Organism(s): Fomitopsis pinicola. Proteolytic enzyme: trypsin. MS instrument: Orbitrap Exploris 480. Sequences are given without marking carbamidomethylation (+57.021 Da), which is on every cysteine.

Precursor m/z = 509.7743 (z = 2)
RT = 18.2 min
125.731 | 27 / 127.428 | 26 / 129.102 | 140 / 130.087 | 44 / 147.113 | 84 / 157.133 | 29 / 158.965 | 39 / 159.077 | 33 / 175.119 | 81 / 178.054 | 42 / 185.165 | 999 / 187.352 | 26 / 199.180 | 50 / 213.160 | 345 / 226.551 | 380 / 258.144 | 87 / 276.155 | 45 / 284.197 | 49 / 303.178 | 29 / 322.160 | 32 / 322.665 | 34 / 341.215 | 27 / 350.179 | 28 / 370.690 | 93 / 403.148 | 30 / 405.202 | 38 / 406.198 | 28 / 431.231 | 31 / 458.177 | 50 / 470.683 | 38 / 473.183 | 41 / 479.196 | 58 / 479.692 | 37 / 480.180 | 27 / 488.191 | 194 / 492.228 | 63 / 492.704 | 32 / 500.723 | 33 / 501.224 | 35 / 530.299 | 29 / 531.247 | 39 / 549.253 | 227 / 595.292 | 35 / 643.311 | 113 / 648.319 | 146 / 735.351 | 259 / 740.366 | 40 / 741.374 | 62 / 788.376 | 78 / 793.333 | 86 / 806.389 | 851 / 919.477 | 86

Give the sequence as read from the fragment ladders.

Precursor m/z = 509.7743, charge = 2+, neutral mass = 1017.534 Da.

We read the y series from the C-terminus, starting from water plus a proton (19.018):
y1 147.113: +128.095 = K
y2 276.155: +129.042 = E
y3 405.202: +129.047 = E
y4 492.228: +87.026 = S
y5 549.253: +57.025 = G
y6 648.319: +99.066 = V
y7 735.351: +87.032 = S
y8 806.389: +71.038 = A
y9 919.477: +113.088 = L/I
Taking the last y ion from MH+ leaves 99.06 = V

b series (read from the N-terminus; start 1.007, a proton):
b2 213.160: +212.153 = tentatively L/I + V, order unknown
b3 284.197: +71.037 = A

VIASVGSEEK, calculated mass 1017.534 Da, is the peptide that was matched. Telling L from I takes more than these masses.

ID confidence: 0.99
Annotation:
129.102	y1-H2O+
130.087	y1-NH3+
147.113	y1+
159.077	internal AS
185.165	a2+
213.160	b2+
258.144	y2-H2O+
276.155	y2+
284.197	b3+
403.148	internal GSEE
405.202	y3+
492.228	y4+
531.247	y5-H2O+
549.253	y5+
648.319	y6+
735.351	y7+
788.376	y8-H2O+
806.389	y8+
919.477	y9+